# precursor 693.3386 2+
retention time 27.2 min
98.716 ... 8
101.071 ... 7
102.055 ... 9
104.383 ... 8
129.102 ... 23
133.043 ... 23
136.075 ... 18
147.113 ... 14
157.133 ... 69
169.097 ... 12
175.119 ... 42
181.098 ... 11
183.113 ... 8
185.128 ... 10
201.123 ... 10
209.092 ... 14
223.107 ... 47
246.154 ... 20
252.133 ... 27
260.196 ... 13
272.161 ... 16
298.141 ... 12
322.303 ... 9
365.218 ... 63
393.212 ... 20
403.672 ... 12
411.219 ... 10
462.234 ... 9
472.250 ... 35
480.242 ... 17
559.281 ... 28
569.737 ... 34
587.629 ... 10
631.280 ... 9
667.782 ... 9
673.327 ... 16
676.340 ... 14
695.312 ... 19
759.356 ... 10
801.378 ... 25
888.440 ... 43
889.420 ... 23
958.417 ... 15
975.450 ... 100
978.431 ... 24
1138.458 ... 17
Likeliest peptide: EPAISSQNSPEAR
ID confidence: 99%
Formula: C56H92N18O23
Theoretical neutral mass: 1384.6583 Da
Precursor error: +3.2 ppm
Share of listed intensity explained: 39%
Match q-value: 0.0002
Protein: Transcription elongation factor A protein 1 (Tcea1, P10711)
Taxon: Mus musculus
Stretches of unproven order: E1-A3, P10-E11
Fragment assignments:
m/z 101.07: Q immonium
m/z 102.06: a1+
m/z 175.12: y1+
m/z 209.09: b2-H2O+
m/z 246.15: y2+
m/z 272.16: int AIS
m/z 298.14: b3+
m/z 393.21: b4-H2O+
m/z 411.22: b4+
m/z 472.25: y4+
m/z 480.24: b5-H2O+
m/z 559.28: y5+
m/z 673.33: y6+
m/z 801.38: y7+
m/z 958.42: y9-NH3+
m/z 975.45: y9+

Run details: Sampled organism(s): Mus musculus. Conditions of this sample: material: retina; genotype: wild type; health: healthy; time: postnatal day 38; setting: dark rearing to postnatal day 28, then cyclic light rearing for 9 days; sex: female. Peptides were produced with trypsin as the protease. Fragmentation by HCD; spectra measured on Q Exactive.